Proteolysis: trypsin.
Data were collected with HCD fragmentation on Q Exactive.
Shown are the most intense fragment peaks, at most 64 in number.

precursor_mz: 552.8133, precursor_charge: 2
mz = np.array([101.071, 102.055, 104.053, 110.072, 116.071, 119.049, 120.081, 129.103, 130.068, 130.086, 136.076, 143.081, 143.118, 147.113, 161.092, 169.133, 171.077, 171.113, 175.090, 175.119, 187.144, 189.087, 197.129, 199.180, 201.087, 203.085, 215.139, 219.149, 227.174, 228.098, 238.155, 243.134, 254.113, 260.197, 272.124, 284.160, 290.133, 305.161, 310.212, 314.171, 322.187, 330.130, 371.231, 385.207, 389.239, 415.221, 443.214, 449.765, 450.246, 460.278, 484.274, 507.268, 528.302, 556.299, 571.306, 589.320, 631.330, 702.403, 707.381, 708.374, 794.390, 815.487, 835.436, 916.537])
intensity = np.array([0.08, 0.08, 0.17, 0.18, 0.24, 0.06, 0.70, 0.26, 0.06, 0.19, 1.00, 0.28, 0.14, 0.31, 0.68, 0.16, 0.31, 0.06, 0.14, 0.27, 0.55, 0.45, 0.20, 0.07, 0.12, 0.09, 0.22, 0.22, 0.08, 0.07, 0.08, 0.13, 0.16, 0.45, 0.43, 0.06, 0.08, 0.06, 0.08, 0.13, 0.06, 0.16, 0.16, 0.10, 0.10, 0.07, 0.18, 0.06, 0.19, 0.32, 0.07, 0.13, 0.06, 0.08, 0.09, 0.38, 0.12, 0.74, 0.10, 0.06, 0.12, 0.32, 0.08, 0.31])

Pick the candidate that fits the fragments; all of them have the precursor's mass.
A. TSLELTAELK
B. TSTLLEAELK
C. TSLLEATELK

B (TSTLLEAELK). b and y ion matches: 6 for A, 10 for B and 5 for C.

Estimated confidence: 99%
Peak identities: 102.055 -> immonium E; 129.103 -> y1-H2O; 130.086 -> y1-NH3; 147.113 -> y1; 161.092 -> a2; 171.077 -> b2-H2O; 187.144 -> internal-TL-CO; 189.087 -> b2; 197.129 -> internal-TL-H2O; 199.180 -> internal-LL-CO; 201.087 -> internal-EA; 215.139 -> internal-TL; 227.174 -> internal-LL; 243.134 -> internal-LE; 260.197 -> y2; 272.124 -> b3-H2O; 290.133 -> b3; 314.171 -> internal-LEA; 330.130 -> internal-EAE; 371.231 -> y3-H2O; 385.207 -> b4-H2O; 389.239 -> y3; 443.214 -> internal-LEAE; 449.765 -> y8-H2O²⁺; 460.278 -> y4; 571.306 -> y5-H2O; 589.320 -> y5; 702.403 -> y6; 815.487 -> y7; 916.537 -> y8